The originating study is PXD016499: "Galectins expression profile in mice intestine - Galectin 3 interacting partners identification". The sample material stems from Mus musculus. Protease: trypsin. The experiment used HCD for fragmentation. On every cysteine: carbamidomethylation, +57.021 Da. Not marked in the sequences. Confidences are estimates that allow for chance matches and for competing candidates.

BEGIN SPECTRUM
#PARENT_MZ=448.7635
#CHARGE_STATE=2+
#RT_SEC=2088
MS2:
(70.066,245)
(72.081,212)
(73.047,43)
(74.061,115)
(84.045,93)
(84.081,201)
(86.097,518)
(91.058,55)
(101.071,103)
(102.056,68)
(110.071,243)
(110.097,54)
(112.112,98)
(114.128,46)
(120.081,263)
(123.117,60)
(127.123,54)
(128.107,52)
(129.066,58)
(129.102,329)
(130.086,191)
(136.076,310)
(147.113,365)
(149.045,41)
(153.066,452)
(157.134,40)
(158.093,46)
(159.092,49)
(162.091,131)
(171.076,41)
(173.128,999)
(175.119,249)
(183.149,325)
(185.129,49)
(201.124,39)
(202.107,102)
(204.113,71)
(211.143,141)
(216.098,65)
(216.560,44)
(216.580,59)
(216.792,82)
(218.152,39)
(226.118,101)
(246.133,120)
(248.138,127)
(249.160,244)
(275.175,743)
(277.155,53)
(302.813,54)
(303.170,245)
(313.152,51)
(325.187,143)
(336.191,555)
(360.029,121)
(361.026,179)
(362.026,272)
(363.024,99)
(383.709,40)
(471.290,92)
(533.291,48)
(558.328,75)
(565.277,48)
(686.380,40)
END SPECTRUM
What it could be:
* [Delta:H(2)C(2)]-LAQSPQVK - 0.60
Annotated peaks: 147.113 = y(1), 471.290 = y(4), 558.328 = y(5), 686.380 = y(6), 211.143 = b(2), 129.102 = y(1)-18, 130.086 = y(1)-17, 112.112 = a(1), 183.149 = a(2), 325.187 = internal PQV, 70.066 = imm. P, 72.081 = imm. V, 84.045 = imm. Q-17, 84.081 = imm. K-17, 86.097 = imm. L/I, 101.071 = imm. Q